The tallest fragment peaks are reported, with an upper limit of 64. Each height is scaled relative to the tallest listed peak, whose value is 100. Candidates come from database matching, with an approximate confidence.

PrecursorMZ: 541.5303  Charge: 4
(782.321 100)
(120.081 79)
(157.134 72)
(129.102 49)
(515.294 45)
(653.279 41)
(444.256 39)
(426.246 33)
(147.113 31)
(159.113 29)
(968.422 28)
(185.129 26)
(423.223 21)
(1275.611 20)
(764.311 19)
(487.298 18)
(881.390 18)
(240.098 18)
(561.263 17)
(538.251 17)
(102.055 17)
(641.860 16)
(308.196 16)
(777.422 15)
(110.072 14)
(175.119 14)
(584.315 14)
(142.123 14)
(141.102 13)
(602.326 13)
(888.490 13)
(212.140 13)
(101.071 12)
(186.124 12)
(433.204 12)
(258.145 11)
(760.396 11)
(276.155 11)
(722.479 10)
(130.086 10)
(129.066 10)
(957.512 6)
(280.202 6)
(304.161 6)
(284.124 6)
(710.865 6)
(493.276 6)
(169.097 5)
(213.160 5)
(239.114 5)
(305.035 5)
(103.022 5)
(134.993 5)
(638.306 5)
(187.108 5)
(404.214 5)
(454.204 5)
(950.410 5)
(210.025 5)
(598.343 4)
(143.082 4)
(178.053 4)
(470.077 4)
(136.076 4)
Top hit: RLSSASTGKPPLSVEDDFEK
Confidence in the match: 0.99
Modified residues: none
Elemental formula: C93H151N25O34
Calculated mass: 2162.0855 Da
Backbone bonds with an ion: 14 of 19
Residues the ladder does not order: R1-S4, T7-G8, P11-L12
Fragment annotation:
y6 782.321
Imm-F 120.081
y1-H2O 129.102
b5 515.294
y5 653.279
b4 444.256
b4-H2O 426.246
y1 147.113
int(SV-CO) 159.113
y8 968.422
y3 423.223
y11 1275.611
y6-H2O 764.311
a5 487.298
y7 881.390
y4 538.251
Imm-E 102.055
b13++ 641.860
int(PPL) 308.196
b6-H2O 584.315
b6 602.326
b9 888.490
int(GK) 186.124
y2-H2O 258.145
b8 760.396
y2 276.155
y1-NH3 130.086
b10++ 493.276
int(SV-H2O) 169.097
y11++ 638.306
int(SV) 187.108
y8-H2O 950.410
b12++ 598.343

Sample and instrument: The sample comes from Homo sapiens. Recorded for this sample: strain: U2OS; material: cells; method: Q Exactive HF; fraction: F2. Enzyme: trypsin. Fragmented using HCD.